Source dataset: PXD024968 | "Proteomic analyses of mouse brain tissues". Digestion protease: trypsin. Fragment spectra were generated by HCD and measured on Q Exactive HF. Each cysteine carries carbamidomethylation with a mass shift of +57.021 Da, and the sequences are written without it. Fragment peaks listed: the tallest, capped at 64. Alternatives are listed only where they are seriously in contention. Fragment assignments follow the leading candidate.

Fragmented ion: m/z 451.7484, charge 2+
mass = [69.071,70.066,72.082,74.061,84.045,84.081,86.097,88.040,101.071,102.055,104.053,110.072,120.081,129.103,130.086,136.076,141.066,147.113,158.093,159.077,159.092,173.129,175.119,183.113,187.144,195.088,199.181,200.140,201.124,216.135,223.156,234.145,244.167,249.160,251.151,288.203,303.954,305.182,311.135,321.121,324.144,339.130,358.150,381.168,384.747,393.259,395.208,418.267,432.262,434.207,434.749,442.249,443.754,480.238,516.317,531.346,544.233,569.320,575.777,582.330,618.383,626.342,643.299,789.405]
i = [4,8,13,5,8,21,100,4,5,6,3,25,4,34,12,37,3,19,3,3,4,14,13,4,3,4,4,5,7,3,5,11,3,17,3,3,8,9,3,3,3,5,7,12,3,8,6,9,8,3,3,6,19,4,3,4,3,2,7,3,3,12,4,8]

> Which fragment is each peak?
72.082 -> imm. V, 84.081 -> imm. K-NH3, 86.097 -> imm. L/I, 110.072 -> imm. H, 129.103 -> y1-H2O, 130.086 -> y1-NH3, 136.076 -> imm. Y, 147.113 -> y1, 159.092 -> imm. W, 195.088 -> GH internal, 249.160 -> a2, 324.144 -> HW internal, 358.150 -> YGH internal, 381.168 -> GHW internal, 395.208 -> y6++, 432.262 -> y3, 480.238 -> GHWV internal, 544.233 -> YGHW internal, 569.320 -> y4, 626.342 -> y5, 789.405 -> y6

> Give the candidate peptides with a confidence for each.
{"IYGHWVK": "98%"}

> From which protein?
Phosphorylase b kinase gamma catalytic chain, skeletal muscle/heart isoform (Phkg1, P07934), residues 354 to 360; number of other genes with the same peptide: 1.

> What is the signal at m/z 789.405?
At m/z 789.405 the ion is y6, which denotes the last 6 residues (YGHWVK), charge 1+.